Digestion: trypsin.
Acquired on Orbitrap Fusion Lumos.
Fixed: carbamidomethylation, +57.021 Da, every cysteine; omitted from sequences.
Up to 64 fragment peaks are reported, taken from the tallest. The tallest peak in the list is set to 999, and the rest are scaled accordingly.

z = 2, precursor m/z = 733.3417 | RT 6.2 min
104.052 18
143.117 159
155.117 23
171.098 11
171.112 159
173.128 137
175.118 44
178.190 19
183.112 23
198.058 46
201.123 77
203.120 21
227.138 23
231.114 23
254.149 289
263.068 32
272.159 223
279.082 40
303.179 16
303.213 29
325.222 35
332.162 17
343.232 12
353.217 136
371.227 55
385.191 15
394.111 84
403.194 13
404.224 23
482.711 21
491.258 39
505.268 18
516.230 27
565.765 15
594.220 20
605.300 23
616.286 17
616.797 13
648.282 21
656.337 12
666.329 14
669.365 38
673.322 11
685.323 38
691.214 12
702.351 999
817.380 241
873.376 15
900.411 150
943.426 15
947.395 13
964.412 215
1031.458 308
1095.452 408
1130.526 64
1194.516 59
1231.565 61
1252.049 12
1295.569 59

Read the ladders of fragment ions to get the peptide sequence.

The precursor is at m/z 733.3417, its charge is 2+, and its neutral mass is 1464.669 Da.

Start at 19.018 (water plus a proton) and follow the y series from the C-terminus:
y1 175.118: +156.100 = R
y2 303.179: +128.061 = Q
y3 404.224: +101.045 = T
y4 491.258: +87.034 = S
y5 605.300: +114.042 = N
y6 702.351: +97.051 = P
y7 817.380: +115.029 = D
y8 964.412: +147.032 = M(+15.99)
y9 1095.452: +131.040 = M
y10 1194.516: +99.064 = V
y11 1295.569: +101.053 = T
From: last y ion; to: whole peptide (MH+); difference: 170.11 = a mass that would fit A + V, or G + L/I

The b-ion series, read from the N-terminus, with a start of 1.007 (one proton):
b2 171.112: +170.105 = a mass that would fit A + V, or G + L/I
b3 272.159: +101.047 = T
b4 371.227: +99.068 = V

From these steps alone: <170.105>TVMM[+15.9949]DPNSTQR.

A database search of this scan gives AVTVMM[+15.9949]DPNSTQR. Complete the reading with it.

AV accounts for the 170.105 gap (calc. 170.106).
The peptide's calculated mass is 1464.670 Da.

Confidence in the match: secure, 99%
Annotated peaks:
m/z 175.118: y1+
m/z 303.179: y2+
m/z 404.224: y3+
m/z 491.258: y4+
m/z 605.300: y5+
m/z 702.351: y6+
m/z 817.380: y7+
m/z 964.412: y8+
m/z 482.711: y8++
m/z 1095.452: y9+
m/z 1194.516: y10+
m/z 1295.569: y11+
m/z 648.282: y11++
m/z 171.112: b2+
m/z 272.159: b3+
m/z 371.227: b4+
m/z 685.323: y6-NH3+
m/z 900.411: y8-CH4SO+
m/z 1031.458: y9-CH4SO+
m/z 1130.526: y10-CH4SO+
m/z 1231.565: y11-CH4SO+
m/z 616.286: y11-CH4SO++
m/z 254.149: b3-H2O+
m/z 353.217: b4-H2O+
m/z 143.117: a2+
m/z 343.232: a4+
m/z 173.128: int(VT-CO)
m/z 183.112: int(VT-H2O)
m/z 201.123: int(VT)
m/z 203.120: int(VM-CO)
m/z 231.114: int(VM)
m/z 263.068: int(M[+15.9949]D)
m/z 279.082: int(MM[+15.9949])
m/z 332.162: int(TVM)
m/z 394.111: int(MM[+15.9949]D)
m/z 104.052: immonium M